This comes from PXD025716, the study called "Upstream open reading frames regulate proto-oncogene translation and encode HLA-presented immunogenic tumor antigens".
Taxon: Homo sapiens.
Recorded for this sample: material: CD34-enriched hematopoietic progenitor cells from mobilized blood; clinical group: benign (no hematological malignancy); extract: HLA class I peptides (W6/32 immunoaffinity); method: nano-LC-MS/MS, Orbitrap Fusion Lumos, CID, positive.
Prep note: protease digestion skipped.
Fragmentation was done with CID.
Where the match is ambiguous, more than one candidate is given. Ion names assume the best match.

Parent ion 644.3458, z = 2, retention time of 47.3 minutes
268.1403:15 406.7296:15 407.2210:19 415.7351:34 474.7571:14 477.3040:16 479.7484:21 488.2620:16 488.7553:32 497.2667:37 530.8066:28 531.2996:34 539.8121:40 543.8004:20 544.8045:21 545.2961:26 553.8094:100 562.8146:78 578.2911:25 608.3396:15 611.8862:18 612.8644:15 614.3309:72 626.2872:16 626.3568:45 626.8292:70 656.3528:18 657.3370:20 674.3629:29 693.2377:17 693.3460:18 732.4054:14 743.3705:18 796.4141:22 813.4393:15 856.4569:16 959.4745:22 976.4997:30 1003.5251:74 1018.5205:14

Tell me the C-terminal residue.
Y (tyrosine).

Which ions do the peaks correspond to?
b8++ = 553.81; y7 = 1003.53; y4 = 614.33; b7++ = 497.27; b6++ = 415.74; b7-NH3++ = 488.76; b7-NH3 = 976.50; b5 = 674.36; b8-NH3++ = 545.30; b8-H2O++ = 544.80; b5-NH3 = 657.34; b6-NH3++ = 407.22; b5-H2O = 656.35; y5 = 743.37; y6 = 856.46; b7-H2O++ = 488.26; b2-NH3 = 268.14; b6-NH3 = 813.44; b6-H2O++ = 406.73

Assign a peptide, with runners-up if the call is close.
1) QRFLERYIY | firm

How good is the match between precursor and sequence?
Expected m/z 644.3459; deviation -0.1 ppm.

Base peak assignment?
m/z 553.8094, ion b8++, the first 8 residues (QRFLERYI), charge 2+.